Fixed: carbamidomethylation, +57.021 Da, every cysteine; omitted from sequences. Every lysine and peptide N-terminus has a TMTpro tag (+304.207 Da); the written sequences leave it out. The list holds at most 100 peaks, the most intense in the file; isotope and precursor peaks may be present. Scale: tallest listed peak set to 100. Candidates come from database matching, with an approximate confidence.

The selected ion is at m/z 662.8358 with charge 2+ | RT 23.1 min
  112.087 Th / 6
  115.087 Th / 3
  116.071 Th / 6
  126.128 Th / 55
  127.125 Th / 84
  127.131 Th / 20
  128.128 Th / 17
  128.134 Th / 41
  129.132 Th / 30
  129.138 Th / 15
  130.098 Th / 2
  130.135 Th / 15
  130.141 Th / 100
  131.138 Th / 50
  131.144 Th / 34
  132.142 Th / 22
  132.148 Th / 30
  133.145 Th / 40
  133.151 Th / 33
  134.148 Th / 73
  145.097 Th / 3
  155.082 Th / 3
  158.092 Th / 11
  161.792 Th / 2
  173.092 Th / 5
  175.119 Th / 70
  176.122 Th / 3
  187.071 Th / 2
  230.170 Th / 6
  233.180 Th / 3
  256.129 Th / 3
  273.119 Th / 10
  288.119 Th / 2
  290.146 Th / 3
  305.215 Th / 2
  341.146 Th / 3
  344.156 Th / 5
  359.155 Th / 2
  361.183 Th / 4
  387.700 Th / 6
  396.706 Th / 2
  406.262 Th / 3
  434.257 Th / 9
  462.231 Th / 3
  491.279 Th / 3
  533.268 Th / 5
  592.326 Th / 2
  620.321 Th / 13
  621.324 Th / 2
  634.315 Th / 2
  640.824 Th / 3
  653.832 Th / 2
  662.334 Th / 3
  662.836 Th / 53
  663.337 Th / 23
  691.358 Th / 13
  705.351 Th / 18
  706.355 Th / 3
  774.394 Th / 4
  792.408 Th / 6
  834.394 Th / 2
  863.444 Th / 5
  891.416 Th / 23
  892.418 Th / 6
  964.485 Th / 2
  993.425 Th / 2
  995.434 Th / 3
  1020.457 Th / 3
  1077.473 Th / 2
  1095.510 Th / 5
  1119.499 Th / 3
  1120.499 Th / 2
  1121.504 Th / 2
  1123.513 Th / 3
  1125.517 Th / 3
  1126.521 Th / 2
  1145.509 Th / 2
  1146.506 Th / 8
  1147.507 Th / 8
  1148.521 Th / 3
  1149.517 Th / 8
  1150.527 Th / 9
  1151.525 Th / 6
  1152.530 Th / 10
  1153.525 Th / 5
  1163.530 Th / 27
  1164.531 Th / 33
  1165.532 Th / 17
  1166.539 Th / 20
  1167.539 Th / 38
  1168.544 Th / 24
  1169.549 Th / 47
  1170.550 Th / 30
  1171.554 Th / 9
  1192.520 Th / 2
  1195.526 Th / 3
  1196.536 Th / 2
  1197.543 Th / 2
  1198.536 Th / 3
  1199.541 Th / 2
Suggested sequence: EGEATATADR (confident)
Mods: only the fixed ones
Mass error: -1.6 ppm
Bonds covered: 9 of 9
Source protein: Protein AHNAK2 (AHNAK2, Q8IVF2)
Protein positions: 614-623
Observed mass: 1323.657 Da
Order not fixed by the main ion series: none
Matched peaks: 112.087 is imm(R-NH3), 126.128 is reporter ion, 127.125 is reporter ion, 127.131 is reporter ion, 128.128 is reporter ion, 128.134 is reporter ion, 129.132 is reporter ion, 129.138 is reporter ion, 130.135 is reporter ion, 130.141 is reporter ion, 131.138 is reporter ion, 131.144 is reporter ion, 132.142 is reporter ion, 132.148 is reporter ion, 133.145 is reporter ion, 133.151 is reporter ion, 134.148 is reporter ion, 158.092 is y1-NH3, 175.119 is y1, 176.122 is y1+i, 273.119 is y2-NH3, 288.119 is internal TAD, 290.146 is y2, 305.215 is whole tag, 344.156 is y3-NH3, 359.155 is internal GEAT, 361.183 is y3, 406.262 is a1, 434.257 is b1, 462.231 is y4, 491.279 is b2, 533.268 is y5, 592.326 is a3, 620.321 is b3, 621.324 is b3+i, 634.315 is y6, 653.832 is p-H2O^2, 662.836 is p^2, 663.337 is p^2+i, 691.358 is b4, 705.351 is y7, 706.355 is y7+i, 774.394 is b5-H2O, 792.408 is b5, 834.394 is y8, 863.444 is b6, 891.416 is y9, 892.418 is y9+i, 964.485 is b7

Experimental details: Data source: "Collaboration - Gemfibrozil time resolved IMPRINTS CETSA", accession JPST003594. The sample was taken from Homo sapiens. PC3 cells treated with gemfibrozil or DMSO, heat-challenged at several temperatures, soluble proteins digested, TMT16 labelled and pooled per temperature, fractionated offline, analysed on a Q Exactive. The peptides come from proteins digested with trypsin. Spectra from Q Exactive, fragmentation method HCD.